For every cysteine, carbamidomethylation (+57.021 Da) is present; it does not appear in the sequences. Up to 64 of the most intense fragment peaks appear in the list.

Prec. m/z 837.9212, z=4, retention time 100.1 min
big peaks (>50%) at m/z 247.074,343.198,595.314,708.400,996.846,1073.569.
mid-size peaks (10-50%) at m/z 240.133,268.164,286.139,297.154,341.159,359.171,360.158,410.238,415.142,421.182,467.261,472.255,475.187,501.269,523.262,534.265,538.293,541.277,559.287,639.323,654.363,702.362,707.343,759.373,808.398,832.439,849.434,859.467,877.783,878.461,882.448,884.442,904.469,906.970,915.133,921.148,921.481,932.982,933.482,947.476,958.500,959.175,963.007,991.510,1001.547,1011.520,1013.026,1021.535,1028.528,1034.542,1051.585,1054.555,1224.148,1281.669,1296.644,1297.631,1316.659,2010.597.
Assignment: DMIDLEAN[Deamidated]FEKIENELKEINTNQEALKR - 0.30 or DMIDLEANFEKIEN[Deamidated]ELKEINTNQEALKR - 0.20 or DMIDLEANFEKIENELKEINTNQEALKR isolated at M+1 - 0.15 or DMIDLEANFEKIENELKEINTN[Deamidated]QEALKR - 0.15
Neutral mass: 3347.656 Da
Identified fragments, taking the likeliest candidate:
| m/z | ion |
|---|---|
| 247.074 | b2 |
| 360.158 | b3 |
| 475.187 | b4 |
| 759.373 | b19+++ |
| 921.148 | y23+++ |
| 921.481 | y23+++ iso1 |
| 1013.026 | y17-NH3++ |
| 1021.535 | y17++ |
| 1073.569 | y9 |
| 1316.659 | y22++ |

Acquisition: Species: Homo sapiens. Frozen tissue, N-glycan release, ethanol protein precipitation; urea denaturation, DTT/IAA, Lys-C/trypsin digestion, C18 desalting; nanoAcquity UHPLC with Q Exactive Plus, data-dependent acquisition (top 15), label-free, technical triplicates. Conditions of this sample: material: lung tissue; clinical group: lung adenocarcinoma tumor; method: nanoLC-MS/MS, Q Exactive Plus, data-dependent, label-free. The peptides result from digestion with trypsin. Method used for fragmentation: HCD.